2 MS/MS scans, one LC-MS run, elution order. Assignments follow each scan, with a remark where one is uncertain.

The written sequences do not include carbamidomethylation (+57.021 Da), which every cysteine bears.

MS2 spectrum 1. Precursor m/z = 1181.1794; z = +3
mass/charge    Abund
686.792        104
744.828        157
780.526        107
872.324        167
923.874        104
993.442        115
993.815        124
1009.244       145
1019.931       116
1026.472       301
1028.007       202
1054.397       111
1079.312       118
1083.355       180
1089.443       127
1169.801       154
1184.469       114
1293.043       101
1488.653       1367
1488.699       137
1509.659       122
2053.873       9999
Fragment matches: -
Matches: no reliable match

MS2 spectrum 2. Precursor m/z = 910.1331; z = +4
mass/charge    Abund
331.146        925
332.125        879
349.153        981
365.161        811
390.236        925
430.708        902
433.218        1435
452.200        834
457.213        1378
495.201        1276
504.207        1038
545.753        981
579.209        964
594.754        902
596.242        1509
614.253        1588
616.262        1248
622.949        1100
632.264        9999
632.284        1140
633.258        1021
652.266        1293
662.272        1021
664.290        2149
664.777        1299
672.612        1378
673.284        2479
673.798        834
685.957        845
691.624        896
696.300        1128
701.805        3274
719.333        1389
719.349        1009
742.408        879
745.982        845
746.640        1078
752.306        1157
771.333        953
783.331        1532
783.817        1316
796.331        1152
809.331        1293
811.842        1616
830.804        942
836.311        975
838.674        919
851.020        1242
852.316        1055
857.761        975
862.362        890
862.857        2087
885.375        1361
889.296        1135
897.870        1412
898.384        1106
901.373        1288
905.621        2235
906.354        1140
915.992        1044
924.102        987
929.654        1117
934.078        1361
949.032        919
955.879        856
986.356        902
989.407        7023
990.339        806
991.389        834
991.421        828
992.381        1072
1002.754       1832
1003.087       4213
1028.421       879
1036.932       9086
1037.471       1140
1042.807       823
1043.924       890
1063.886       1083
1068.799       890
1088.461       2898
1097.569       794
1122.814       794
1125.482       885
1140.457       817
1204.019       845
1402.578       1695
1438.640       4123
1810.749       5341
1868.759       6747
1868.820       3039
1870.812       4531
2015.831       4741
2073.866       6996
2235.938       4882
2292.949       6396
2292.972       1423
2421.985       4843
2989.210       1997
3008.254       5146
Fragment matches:
m/z 349.153: GFGS internal
m/z 390.236: y4
m/z 457.213: PMEV internal
m/z 504.207: b6
m/z 614.253: b7-H2O
m/z 632.264: b7
m/z 662.272: y12-NH3 2+
m/z 672.612: y19 3+
m/z 691.624: y20 3+
m/z 719.333: y13 2+
m/z 745.982: y21 3+
m/z 862.857: y16 2+
m/z 897.870: y17-NH3 2+
m/z 905.621: precursor-H2O 4+
m/z 989.407: b10
m/z 1002.754: y28 3+
m/z 1003.087: y28 3+ M+1
m/z 1028.421: y20-NH3 2+
m/z 1036.932: y20 2+
m/z 1088.461: b11
m/z 1097.569: y11
m/z 1402.578: b14
m/z 1868.759: y18
m/z 2015.831: y19
m/z 2235.938: y21
m/z 2292.949: y22
m/z 2421.985: y23
m/z 2989.210: y28-NH3
Matches:
  QGSGSSQPMEVQEGYGFGSGDDPY[Phospho]SSAEPHVSGVK 0.90

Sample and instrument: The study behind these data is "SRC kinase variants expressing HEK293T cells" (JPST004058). Organism of origin: Homo sapiens. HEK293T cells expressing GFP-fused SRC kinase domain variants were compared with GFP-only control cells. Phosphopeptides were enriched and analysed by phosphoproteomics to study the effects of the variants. Sample conditions: strain: HEK293T; material: cell lysate; extract: TiO2 phosphopeptide enrichment. Cleaved with trypsin.